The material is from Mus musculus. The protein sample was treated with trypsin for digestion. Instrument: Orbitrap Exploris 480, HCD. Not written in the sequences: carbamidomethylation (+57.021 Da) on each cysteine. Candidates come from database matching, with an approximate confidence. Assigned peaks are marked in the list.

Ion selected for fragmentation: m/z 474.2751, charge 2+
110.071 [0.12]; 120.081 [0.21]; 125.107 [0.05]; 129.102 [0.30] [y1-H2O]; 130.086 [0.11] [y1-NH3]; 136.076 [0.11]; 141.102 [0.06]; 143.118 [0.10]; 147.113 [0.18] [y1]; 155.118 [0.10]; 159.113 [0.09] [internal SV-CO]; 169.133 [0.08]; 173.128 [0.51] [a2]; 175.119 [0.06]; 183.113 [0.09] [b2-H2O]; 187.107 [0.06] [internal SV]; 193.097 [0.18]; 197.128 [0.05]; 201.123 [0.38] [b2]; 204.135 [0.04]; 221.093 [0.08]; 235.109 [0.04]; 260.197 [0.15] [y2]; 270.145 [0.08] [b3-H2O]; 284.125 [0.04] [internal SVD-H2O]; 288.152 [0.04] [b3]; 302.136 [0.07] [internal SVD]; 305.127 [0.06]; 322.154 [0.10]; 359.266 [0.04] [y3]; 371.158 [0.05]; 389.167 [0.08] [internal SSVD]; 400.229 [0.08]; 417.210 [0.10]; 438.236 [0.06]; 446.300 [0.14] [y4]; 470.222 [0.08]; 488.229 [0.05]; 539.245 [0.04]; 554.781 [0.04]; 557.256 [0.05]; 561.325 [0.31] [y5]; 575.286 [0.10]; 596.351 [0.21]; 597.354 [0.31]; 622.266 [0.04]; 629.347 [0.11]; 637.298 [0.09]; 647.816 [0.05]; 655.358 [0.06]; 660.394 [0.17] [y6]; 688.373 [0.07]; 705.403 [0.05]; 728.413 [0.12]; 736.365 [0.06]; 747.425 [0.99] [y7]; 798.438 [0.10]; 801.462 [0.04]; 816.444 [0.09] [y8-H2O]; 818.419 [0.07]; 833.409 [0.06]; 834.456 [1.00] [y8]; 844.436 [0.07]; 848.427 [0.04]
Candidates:
1. LSSVDSVLK (confidence 0.99)
Theoretical neutral mass: 946.5335 Da | Precursor mass error: +2.3 ppm | Cleavages seen: 8 of 8 | From protein: Nck-associated protein 1 (Nckap1, P28660)